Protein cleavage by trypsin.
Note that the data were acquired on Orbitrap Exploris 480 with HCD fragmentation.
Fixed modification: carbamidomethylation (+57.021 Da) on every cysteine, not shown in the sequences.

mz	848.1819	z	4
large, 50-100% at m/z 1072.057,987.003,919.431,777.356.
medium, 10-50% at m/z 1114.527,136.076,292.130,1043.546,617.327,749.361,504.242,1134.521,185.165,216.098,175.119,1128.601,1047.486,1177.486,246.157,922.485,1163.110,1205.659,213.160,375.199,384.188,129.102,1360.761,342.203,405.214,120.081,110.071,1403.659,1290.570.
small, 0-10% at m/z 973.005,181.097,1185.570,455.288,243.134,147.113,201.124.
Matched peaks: 175.119 -> y1+ +R, 246.157 -> y2+ +A, 375.199 -> y3+ +E, 504.242 -> y4+ +E, 617.327 -> y5+ +L, 777.356 -> y6+ +C, 919.431 -> y8+ +AA, 1047.486 -> y9+ +Q, 1134.521 -> y10+ +S, 213.160 -> b2+ +LV, 342.203 -> b3+ +E, 455.288 -> b4+ +L, 1360.761 -> b11+, 922.485 -> b15++, 987.003 -> b16++ +E, 1043.546 -> b17++ +I, 1072.057 -> b18++ +G, 1128.601 -> b19++ +I, 1163.110 -> b20-H2O++, 185.165 -> a2+, 201.124 -> internal IS, 216.098 -> internal SQ, 243.134 -> internal EL, 110.071 -> imm. H
Best hit: LVELIQEEIRHPEEQEIGISQAACLEEAR (confidence 0.99)
Modified residues: only the fixed ones | Chemical formula: C144H237N41O51S | Calculated mass: 3388.6933 Da | Explained intensity: 70% | Bond coverage: 17 of 28 | Precursor neutral mass: 3388.698 Da | Order taken from the database: L1-V2, I5-H11, P12-Q15